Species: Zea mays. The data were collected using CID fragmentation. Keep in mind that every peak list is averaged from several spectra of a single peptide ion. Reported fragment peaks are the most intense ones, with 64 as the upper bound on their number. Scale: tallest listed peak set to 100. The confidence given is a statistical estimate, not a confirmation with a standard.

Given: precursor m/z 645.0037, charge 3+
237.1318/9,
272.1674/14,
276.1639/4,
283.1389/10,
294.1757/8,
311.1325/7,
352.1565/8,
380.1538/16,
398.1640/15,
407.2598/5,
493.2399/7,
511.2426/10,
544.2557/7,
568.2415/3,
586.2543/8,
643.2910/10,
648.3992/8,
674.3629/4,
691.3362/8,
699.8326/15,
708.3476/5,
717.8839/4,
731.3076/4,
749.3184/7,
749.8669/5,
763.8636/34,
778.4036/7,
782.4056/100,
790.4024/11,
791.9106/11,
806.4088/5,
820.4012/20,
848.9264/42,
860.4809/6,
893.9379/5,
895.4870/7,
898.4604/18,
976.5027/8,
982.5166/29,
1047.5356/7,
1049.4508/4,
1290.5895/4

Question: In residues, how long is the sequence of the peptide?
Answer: The peptide is 16 residues long.

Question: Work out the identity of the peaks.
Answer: 294.1757 -> y2, 407.2598 -> y3, 648.3992 -> y5, 860.4809 -> y7, 674.3629 -> y11(2+), 717.8839 -> y12(2+), 848.9264 -> y14(2+), 898.4604 -> y15(2+), 237.1318 -> b2, 352.1565 -> b3, 586.2543 -> b5, 749.3184 -> b6, 643.2910 -> b11(2+), 699.8326 -> b12(2+), 763.8636 -> b13(2+), 820.4012 -> b14(2+), 893.9379 -> b15(2+), 276.1639 -> y2-H2O, 782.4056 -> y13-H2O(2+), 568.2415 -> b5-H2O, 731.3076 -> b6-H2O, 380.1538 -> int FSY-H2O, 398.1640 -> int FSY

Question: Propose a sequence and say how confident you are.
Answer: HVDFSYPARPDIQIFK
Confidence: very high

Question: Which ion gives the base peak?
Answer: What appears at m/z 782.4056 is y13-H2O(2+), namely the last 13 residues (FSYPARPDIQIFK), charge 2+ after loss of water.

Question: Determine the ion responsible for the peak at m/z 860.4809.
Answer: The m/z 860.4809 peak is y7, meaning the last 7 residues (PDIQIFK), charge 1+.

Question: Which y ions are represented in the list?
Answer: y2, y3, y5, y7, y11, y12, y14 and y15.

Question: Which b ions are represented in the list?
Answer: b2, b3, b5, b6, b11, b12, b13, b14 and b15.